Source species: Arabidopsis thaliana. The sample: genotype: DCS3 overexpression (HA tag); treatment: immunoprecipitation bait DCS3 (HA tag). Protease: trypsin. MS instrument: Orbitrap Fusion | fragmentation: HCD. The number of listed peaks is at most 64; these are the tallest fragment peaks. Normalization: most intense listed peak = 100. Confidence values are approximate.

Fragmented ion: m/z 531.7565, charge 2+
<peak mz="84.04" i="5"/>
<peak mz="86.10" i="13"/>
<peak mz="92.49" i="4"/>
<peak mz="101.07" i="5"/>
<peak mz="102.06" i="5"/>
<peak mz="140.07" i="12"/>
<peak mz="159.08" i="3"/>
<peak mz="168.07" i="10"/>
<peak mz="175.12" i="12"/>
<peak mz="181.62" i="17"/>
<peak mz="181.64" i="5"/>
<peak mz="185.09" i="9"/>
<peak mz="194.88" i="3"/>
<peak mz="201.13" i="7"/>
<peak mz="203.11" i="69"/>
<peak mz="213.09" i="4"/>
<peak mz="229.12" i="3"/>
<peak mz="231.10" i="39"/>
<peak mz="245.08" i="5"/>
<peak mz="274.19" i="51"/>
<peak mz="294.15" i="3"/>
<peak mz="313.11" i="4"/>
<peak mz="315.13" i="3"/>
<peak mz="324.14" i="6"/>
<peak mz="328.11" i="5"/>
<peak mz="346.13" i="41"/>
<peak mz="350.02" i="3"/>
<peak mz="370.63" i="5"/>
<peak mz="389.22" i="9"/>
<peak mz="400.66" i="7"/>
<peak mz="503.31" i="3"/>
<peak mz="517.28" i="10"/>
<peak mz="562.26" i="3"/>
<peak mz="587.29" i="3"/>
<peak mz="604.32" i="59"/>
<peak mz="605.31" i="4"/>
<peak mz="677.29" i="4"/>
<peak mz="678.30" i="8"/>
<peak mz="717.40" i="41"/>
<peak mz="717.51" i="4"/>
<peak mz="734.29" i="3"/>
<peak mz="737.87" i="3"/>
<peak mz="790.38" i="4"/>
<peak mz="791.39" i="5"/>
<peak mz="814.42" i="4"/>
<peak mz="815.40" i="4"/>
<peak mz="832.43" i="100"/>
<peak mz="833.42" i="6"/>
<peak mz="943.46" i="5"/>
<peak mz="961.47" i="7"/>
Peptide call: TEDLSQDVR (0.99)
Molecular formula: C42H71N13O19
Calculated mass: 1061.4989 Da
Explained intensity: 78%
Neutral mass: 1061.498 Da
Residues whose order the peaks leave open: none
Annotation:
- y1 +R, 175.12
- y2 +V, 274.19
- y3 +D, 389.22
- y4 +Q, 517.28
- y5 +S, 604.32
- y6 +L, 717.40
- y7 +D, 832.43
- y8 +E, 961.47
- b2 +TE, 231.10
- b3 +D, 346.13
- y5-NH3, 587.29
- y5-NH3²⁺, 294.15
- y7-H2O, 814.42
- y7-NH3, 815.40
- y8-H2O, 943.46
- b2-H2O, 213.09
- a2, 203.11
- int. LS, 201.13
- int. DL, 229.12
- int. ED, 245.08
- immonium E-H2O, 84.04
- immonium L/I, 86.10
- immonium Q, 101.07
- immonium E, 102.06